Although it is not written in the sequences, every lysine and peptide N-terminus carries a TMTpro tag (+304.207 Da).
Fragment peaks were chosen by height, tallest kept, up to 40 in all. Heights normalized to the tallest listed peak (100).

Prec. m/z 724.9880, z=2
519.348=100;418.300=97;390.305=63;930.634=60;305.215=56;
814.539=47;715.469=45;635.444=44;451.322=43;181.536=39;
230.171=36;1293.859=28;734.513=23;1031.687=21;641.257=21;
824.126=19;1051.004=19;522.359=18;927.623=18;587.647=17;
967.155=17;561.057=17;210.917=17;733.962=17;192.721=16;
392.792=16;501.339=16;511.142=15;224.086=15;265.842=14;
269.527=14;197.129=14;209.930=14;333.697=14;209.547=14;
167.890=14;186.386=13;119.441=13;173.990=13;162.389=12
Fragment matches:
m/z 451.322: y1 +K
m/z 522.359: y2 +A
m/z 635.444: y3 +L
m/z 734.513: y4 +V
m/z 930.634: y6 +PV
m/z 1031.687: y7 +T
m/z 418.300: b1 +L
m/z 519.348: b2 +T
m/z 715.469: b4 +PV
m/z 814.539: b5 +V
m/z 927.623: b6 +L
m/z 501.339: b2-H2O
m/z 390.305: a1
m/z 197.129: int. PV
m/z 305.215: intact tag
Interpretation: LTPVVLAK
Reliability: confident
Runners-up: none close
Modifications: only the fixed ones; Elemental formula: C56[13C]14H123N11[15N]4O16; Calculated mass: 1447.9623 Da; Mass error: -0.6 ppm; Explained intensity: 60%; Cleavages seen: 6 of 7; Protein's organism: Mus musculus; Precursor neutral mass: 1447.961 Da

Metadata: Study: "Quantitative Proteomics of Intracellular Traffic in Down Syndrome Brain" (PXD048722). Derived from Mus musculus. The digestion used trypsin. Instrument used: Orbitrap Fusion.